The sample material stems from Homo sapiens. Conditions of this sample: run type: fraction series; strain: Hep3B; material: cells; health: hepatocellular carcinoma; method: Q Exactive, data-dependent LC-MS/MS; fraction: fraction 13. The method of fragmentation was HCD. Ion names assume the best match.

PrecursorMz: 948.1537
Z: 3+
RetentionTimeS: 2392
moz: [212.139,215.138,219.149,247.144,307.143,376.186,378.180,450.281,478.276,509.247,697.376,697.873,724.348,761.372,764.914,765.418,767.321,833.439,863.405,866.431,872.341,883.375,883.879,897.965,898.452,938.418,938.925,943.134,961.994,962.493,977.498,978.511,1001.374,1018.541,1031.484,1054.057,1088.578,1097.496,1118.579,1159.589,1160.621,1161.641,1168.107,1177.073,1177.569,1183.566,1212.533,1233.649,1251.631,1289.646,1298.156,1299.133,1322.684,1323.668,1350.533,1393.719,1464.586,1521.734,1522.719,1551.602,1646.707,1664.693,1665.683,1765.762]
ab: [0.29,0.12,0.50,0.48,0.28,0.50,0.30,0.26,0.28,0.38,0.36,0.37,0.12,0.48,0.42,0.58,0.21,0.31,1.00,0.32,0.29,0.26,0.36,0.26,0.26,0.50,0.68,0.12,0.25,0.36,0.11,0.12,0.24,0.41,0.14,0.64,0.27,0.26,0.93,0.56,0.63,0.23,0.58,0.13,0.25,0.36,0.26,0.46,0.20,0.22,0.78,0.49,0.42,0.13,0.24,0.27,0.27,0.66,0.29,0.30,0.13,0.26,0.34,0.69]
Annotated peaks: 764.914 (y13++); 833.439 (y14++); 897.965 (y15++); 961.994 (y16++); 1018.541 (y17++); 1054.057 (y18++); 1118.579 (y19++); 1168.107 (y20++); 1233.649 (y21++); 1298.156 (y22++); 247.144 (b2); 376.186 (b3); 1159.589 (y20-NH3++); 1289.646 (y22-NH3++); 219.149 (a2); 765.418 (y13++ 13C); 962.493 (y16++ 13C)
ID: VFEMVEALQEHPRDPNQILIGYSR as its M+1 isotope
Probability: 90%
Modifications: none
Calculated mass: 2840.4279 Da
Matched intensity: 35%
Backbone bonds with an ion: 10 of 23
Protein: LLGL scribble cell polarity complex component 2 (LLGL2, Q6P1M3)
Protein positions: 187-210
Protein's organism: Homo sapiens
Order taken from the database: V1-F2, P12-R24